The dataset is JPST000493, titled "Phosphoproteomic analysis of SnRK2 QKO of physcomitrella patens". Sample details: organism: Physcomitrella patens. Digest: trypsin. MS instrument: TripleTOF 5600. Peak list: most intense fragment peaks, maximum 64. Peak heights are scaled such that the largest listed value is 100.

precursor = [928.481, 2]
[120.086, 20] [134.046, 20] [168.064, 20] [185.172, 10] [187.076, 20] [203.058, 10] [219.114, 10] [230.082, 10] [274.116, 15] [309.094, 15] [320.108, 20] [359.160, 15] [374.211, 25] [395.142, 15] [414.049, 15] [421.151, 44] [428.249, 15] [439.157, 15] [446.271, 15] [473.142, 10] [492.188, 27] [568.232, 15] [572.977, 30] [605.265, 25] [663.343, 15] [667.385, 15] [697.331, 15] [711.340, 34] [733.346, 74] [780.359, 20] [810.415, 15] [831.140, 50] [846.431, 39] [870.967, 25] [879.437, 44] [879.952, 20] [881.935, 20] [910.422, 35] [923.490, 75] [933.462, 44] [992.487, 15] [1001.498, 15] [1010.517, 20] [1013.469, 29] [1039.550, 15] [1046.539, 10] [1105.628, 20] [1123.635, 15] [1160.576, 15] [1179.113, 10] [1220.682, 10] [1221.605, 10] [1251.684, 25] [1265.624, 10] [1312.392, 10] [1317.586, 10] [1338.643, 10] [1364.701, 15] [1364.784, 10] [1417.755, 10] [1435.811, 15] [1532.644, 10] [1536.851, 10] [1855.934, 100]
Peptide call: VIPEEELLSLQLATADD (confidence 0.99)
Calculated mass: 1854.9462 Da
Matched intensity: 30%
Bond coverage: 10 of 16
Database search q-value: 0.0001
Measured neutral mass: 1854.947 Da
Stretches of unproven order: V1-E6, A15-D16
Interpreted peaks:
[120.086, 20] [?] [134.046, 20] [y1+] [168.064, 20] [?] [185.172, 10] [?] [187.076, 20] [?] [203.058, 10] [?] [219.114, 10] [?] [230.082, 10] [?] [274.116, 15] [?] [309.094, 15] [?] [320.108, 20] [y3+] [359.160, 15] [int ATAD] [374.211, 25] [?] [395.142, 15] [?] [414.049, 15] [?] [421.151, 44] [y4+] [428.249, 15] [?] [439.157, 15] [?] [446.271, 15] [?] [473.142, 10] [?] [492.188, 27] [y5+] [568.232, 15] [?] [572.977, 30] [?] [605.265, 25] [?] [663.343, 15] [?] [667.385, 15] [?] [697.331, 15] [b6+] [711.340, 34] [?] [733.346, 74] [y7+] [780.359, 20] [?] [810.415, 15] [b7+] [831.140, 50] [?] [846.431, 39] [y8+] [870.967, 25] [?] [879.437, 44] [?] [879.952, 20] [?] [881.935, 20] [?] [910.422, 35] [?] [923.490, 75] [?] [933.462, 44] [y9+] [992.487, 15] [?] [1001.498, 15] [?] [1010.517, 20] [?] [1013.469, 29] [?] [1039.550, 15] [?] [1046.539, 10] [y10+] [1105.628, 20] [b10-H2O+] [1123.635, 15] [b10+] [1160.576, 15] [?] [1179.113, 10] [?] [1220.682, 10] [?] [1221.605, 10] [?] [1251.684, 25] [b11+] [1265.624, 10] [?] [1312.392, 10] [?] [1317.586, 10] [?] [1338.643, 10] [?] [1364.701, 15] [?] [1364.784, 10] [b12+] [1417.755, 10] [?] [1435.811, 15] [b13+] [1532.644, 10] [?] [1536.851, 10] [b14+] [1855.934, 100] [?]